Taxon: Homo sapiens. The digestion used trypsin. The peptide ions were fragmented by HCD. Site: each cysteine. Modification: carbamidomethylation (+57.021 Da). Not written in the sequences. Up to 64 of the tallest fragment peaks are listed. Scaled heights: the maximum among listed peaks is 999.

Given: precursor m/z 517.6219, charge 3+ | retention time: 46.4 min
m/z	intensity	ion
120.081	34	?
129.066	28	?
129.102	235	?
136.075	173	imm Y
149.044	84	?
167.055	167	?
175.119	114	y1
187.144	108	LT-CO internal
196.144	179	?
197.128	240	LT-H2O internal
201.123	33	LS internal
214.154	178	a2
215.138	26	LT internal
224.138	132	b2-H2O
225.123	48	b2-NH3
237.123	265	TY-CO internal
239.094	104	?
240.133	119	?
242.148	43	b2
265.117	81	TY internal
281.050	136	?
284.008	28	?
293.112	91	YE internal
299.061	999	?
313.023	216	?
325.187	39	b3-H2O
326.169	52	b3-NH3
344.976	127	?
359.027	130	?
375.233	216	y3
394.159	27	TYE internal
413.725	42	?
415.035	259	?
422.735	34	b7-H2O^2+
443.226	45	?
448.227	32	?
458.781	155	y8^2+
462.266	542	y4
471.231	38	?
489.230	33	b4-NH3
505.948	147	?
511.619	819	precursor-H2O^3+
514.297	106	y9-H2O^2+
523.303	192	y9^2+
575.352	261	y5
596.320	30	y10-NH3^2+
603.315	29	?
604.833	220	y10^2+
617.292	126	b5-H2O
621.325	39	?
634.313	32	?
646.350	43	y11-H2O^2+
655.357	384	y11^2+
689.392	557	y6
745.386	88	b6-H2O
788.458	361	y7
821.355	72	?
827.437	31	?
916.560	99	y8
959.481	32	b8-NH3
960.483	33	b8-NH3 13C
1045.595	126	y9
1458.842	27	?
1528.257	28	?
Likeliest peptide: QLTYEKVNLSSIR
Conf.: 0.99
Formula: C68H115N19O22
Calculated mass: 1549.8464 Da
Cleavages seen: 10 of 12
Protein match: RING finger and SPRY domain-containing protein 1 (RSPRY1, Q96DX4)
Precursor neutral mass: 1549.844 Da
Order taken from the database: Q1-L2, S11-I12